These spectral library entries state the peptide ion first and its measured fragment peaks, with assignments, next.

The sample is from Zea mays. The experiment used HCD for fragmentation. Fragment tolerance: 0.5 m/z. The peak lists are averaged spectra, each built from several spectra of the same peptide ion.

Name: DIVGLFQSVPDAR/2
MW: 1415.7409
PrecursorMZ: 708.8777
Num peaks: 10
385.13 56 b4
644.30 65 y6
755.33 18 b7-H2O or y7-NH3
772.36 58 y7
919.44 100 y8
920.43 49 y8 M+1
1032.51 18 y9
1089.52 76 y10
1090.51 43 y10 M+1
1188.60 19 y11
Conf.: 0.99

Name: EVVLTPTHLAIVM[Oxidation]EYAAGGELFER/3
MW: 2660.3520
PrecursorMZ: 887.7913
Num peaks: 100
129.35 18
136.04 32 Y immonium
143.12 15
159.18 17
171.16 22
175.17 29 y1
183.19 17
185.27 17
187.18 13
199.16 15
201.21 47 a2
213.17 11
215.26 14
217.16 12
227.20 12
229.15 50 b2
230.15 12
244.14 13
247.12 13
249.19 11
257.30 12
277.21 20
300.20 11
310.25 14 b3-H2O
312.25 12
314.23 12
328.25 29 b3
376.27 15
395.37 11
440.25 13
441.29 15 b4
451.34 12 y3
511.38 11
520.40 14
524.34 14
542.44 12 b5
563.46 11
564.45 24 y4
598.32 14
621.43 14 b6-H2O or y11++
633.49 19
634.43 12
693.47 14 y5
698.60 19
732.57 14
734.59 17
741.10 13
750.53 25 y6
751.60 11 y6 M+1
755.64 14
789.59 34
790.53 21
807.53 100 y7
808.50 42 y7 M+1
811.61 13
833.61 17
861.67 11
863.53 12
877.66 13 b8
878.56 100 y8
879.56 55 y8 M+1
884.59 21
915.60 11
928.63 11
946.71 11
949.57 96 y9
950.59 46 y9 M+1
990.68 11 b9
1008.58 17
1015.68 13
1016.69 12
1028.82 13
1031.66 16
1043.75 16
1060.81 12 y19++
1061.71 28 b10
1062.69 12 b10 M+1
1087.05 12
1109.68 14
1110.84 15
1112.60 33 y10
1113.66 22 y10 M+1
1143.73 13
1156.71 20
1157.70 17
1162.66 13
1174.77 27 b11
1175.75 18 b11 M+1
1241.69 27 y11
1242.67 15 y11 M+1
1243.65 11
1254.71 12
1255.75 16
1273.84 15 b12
1274.76 25
1318.67 11
1319.73 17
1324.68 15
1325.77 14
1388.64 12 y12
Conf.: 0.99

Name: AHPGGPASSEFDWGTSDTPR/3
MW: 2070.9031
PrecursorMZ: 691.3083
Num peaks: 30
159.05 68 W immonium
173.06 9
199.02 15
209.12 32 b2
369.13 28
373.09 29 y3
442.37 11
517.31 7 b6
625.49 10
629.41 8
672.37 9
676.27 31 y6
677.17 12 y6 M+1
699.37 39 y12++
733.25 100 y7
734.31 37 y7 M+1
744.29 12 b9-H2O
763.25 8
812.39 54
856.45 14
891.42 27 b10
901.29 10 b18++ or y8-H2O
902.40 8
919.36 33 y8
945.30 22
1034.36 25 y9
1035.37 11 y9 M+1
1153.46 41 b12
1154.49 24 b12 M+1
1181.50 10 y10
Conf.: 0.99